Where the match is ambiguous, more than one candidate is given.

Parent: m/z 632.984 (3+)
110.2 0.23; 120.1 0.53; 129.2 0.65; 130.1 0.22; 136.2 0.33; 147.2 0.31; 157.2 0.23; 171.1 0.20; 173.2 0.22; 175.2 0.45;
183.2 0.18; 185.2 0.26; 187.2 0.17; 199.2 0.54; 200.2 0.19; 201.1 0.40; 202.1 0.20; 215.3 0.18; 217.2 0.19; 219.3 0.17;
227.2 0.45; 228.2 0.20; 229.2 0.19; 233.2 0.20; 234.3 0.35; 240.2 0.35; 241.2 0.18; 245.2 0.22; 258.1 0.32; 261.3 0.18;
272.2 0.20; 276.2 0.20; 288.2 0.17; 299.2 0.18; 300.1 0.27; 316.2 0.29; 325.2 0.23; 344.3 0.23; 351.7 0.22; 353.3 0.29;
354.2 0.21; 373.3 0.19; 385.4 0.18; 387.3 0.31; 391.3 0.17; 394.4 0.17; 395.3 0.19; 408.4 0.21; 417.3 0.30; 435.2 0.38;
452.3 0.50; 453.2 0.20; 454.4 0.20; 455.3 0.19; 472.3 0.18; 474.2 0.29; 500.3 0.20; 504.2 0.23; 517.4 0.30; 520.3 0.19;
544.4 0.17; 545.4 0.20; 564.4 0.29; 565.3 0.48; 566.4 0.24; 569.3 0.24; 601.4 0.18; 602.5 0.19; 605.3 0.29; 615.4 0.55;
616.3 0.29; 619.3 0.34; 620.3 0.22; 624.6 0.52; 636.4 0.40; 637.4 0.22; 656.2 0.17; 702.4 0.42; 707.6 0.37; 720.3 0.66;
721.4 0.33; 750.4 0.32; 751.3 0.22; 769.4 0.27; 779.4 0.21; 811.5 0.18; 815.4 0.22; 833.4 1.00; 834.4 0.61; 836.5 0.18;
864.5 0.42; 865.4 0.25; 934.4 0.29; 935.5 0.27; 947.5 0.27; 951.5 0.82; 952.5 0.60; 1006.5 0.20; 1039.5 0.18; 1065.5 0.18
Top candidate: M[+15.9949]KDIDTLISNNALW[+31.9898]SK [probable, 90%]
Modifications: oxidation on M1 and dioxidation on W14
Calculated monoisotopic mass: 1895.9299 Da
Order not fixed by the main ion series: M1-K2
Assigned peaks:
120.1	a1
129.2	y1-H2O
147.2	y1
217.2	y2-NH3
234.3	y2
276.2	b2
391.3	b3
417.3	b7++
452.3	y3
453.2	y3 iso1
474.2	b8++
504.2	b4
517.4	b9++
565.3	y4
566.4	y4 iso1
619.3	b5
636.4	y5
702.4	b6-H2O
720.3	b6
721.4	b6 iso1
750.4	y6
811.5	y14++
815.4	b7-H2O
833.4	b7
834.4	b7 iso1
864.5	y7
865.4	y7 iso1
951.5	y8
952.5	y8 iso1

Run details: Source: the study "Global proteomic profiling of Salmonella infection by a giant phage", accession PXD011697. Organism of origin: Salmonella phage SPN3US. Digested with trypsin. Measured on Orbitrap Fusion Lumos. Fragment masses are of low resolution, good to about 0.5 m/z.